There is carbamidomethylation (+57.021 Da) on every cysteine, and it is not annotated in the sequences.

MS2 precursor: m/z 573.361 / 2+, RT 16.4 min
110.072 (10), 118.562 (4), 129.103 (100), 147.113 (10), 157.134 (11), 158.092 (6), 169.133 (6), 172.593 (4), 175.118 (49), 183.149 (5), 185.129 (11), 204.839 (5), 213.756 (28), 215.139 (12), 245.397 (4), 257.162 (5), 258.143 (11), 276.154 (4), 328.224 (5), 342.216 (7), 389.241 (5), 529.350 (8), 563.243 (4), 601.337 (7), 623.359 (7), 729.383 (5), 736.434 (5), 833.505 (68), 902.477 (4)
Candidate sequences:
* ALKPITHPLR - 0.99
Mods: none | Elemental formula: C53H92N16O12 | From protein: Putative coenzyme F420-dependent oxidoreductase Rv3520c (Rv3520c, O53565) | Location: 159-168 | Protein's organism: Mycobacterium tuberculosis | Observed mass: 1144.707 Da | Stretches of unproven order: A1-L2, T6-L9
Marked peaks: 110.07 (imm. H), 157.13 (a2), 158.09 (y1-17), 175.12 (y1), 185.13 (b2), 215.14 (internal-IT), 623.36 (y5), 736.43 (y6), 833.51 (y7)

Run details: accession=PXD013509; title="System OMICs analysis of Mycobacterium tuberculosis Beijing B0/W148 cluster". The sample originates from Mycobacterium tuberculosis. Cleavage enzyme: trypsin. What were the spectra measured on? Q Exactive.